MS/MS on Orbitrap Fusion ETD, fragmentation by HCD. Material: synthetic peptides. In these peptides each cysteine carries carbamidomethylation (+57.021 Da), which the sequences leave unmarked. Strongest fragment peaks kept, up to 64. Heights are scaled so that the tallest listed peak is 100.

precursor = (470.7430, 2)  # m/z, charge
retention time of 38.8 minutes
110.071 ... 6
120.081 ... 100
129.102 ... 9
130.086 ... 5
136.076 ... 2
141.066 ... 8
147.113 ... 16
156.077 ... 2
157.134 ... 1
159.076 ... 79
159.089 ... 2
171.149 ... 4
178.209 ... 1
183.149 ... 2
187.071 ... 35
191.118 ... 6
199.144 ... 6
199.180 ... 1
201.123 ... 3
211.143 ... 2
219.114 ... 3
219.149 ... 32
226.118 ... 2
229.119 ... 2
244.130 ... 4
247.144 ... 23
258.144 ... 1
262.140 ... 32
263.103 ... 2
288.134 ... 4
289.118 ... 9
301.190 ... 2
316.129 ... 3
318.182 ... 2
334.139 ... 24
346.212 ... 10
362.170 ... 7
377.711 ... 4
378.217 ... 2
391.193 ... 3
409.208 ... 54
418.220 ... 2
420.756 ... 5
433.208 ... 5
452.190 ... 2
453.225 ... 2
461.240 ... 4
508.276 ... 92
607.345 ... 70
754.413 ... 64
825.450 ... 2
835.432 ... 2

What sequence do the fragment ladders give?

The precursor at m/z 470.7430, charge 2+, has a neutral mass of 939.471 Da.

y fragments, read from the C-terminus, starting with one water and one proton (19.018):
y1 147.113: +128.095 = K
y2 262.140: +115.027 = D
y3 409.208: +147.068 = F
y4 508.276: +99.068 = V
y5 607.345: +99.069 = V
y6 754.413: +147.068 = F
y7 825.450: +71.037 = A
Last y ion to MH+: 115.03 = D

b series from the N-terminal end, starting value H+ (1.007):
b(n) 187.071: +186.064 = possibly W, or A + D, or E + G
b(n) 334.139: +147.068 = F
b(n) 433.208: +99.069 = V

Match: DAFVVFDK, calculated mass 939.470 Da.

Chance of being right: 99%
Peaks accounted for: 120.081 Imm-F, 508.276 y4, 159.076 a2, 607.345 y5, 754.413 y6, 409.208 y3, 187.071 b2, 262.140 y2, 219.149 int. FV-CO, 334.139 b3, 247.144 int. FV, 147.113 y1, 346.212 int. FVV, 129.102 y1-H2O, 362.170 int. VFD, 199.144 int. VV, 191.118 int. AF-CO, 130.086 y1-NH3, 433.208 b4, 377.711 y6++, 171.149 int. VV-CO, 244.130 y2-H2O, 461.240 int. VVFD, 219.114 int. AF, 391.193 y3-H2O, 316.129 b3-H2O, 263.103 int. FD, 825.450 y7, 378.217 y6++ iso1, 318.182 int. AFV